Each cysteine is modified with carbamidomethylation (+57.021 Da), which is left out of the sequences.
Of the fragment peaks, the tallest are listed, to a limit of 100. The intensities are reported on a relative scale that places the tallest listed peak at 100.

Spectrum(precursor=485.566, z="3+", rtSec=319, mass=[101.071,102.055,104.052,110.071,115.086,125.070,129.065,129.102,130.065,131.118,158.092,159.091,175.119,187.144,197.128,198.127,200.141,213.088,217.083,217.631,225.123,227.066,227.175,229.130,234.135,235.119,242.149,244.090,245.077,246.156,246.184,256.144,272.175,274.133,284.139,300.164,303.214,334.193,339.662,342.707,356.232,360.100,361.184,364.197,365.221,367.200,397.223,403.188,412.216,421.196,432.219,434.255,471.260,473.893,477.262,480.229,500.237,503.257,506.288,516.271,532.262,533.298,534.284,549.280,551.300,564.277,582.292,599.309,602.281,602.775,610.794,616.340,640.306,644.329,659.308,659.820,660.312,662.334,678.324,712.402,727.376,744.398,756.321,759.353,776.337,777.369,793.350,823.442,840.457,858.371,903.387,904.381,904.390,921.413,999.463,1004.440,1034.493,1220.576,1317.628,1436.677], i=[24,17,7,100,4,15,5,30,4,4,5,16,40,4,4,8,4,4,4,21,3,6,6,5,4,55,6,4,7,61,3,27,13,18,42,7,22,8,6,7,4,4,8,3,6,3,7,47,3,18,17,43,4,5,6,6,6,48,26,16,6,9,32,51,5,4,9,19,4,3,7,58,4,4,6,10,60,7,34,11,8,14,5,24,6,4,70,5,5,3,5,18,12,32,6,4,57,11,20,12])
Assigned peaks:
- y1 +R, 175.119
- y2 +K, 303.214
- y3 +M, 434.255
- y3++, 217.631
- y4 +D, 549.280
- y5 +E, 678.324
- y5++, 339.662
- y6 +D, 793.350
- y7 +Q, 921.413
- y8 +L, 1034.493
- y9 +W, 1220.576
- y9++, 610.794
- y10 +P, 1317.628
- y10++, 659.308
- b2 +HP, 235.119
- b3 +W, 421.196
- b4 +L, 534.284
- b5 +Q, 662.334
- b6 +D, 777.369
- y1-NH3, 158.092
- y4-NH3, 532.262
- y5-H2O, 660.312
- y7-NH3, 904.381
- y9-NH3++, 602.281
- b3-H2O, 403.188
- b4-H2O, 516.271
- b5-H2O, 644.329
- b6-H2O, 759.353
- a4, 506.288
- internal-DE-CO, 217.083
- internal-DE-H2O, 227.066
- internal-LQ, 242.149
- internal-DE, 245.077
- internal-PW-CO, 256.144
- internal-PW, 284.139
- internal-PWL, 397.223
- internal-PWLQD, 640.306
- Q immonium, 101.071
- E immonium, 102.055
- M immonium, 104.052
- H immonium, 110.071
- W immonium, 159.091
Peptide call: HPWLQDEDMKR (high, 99%)
Modifications: none | Formula: C63H95N19O19S | Share of listed intensity explained: 64% | Precursor neutral mass: 1453.676 Da | Residues whose order the peaks leave open: none

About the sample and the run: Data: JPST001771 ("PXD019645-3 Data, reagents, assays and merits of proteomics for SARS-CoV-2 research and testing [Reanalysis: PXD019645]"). Sample details: material: cells. Digestion was done with trypsin. Recorded on Orbitrap Fusion Lumos.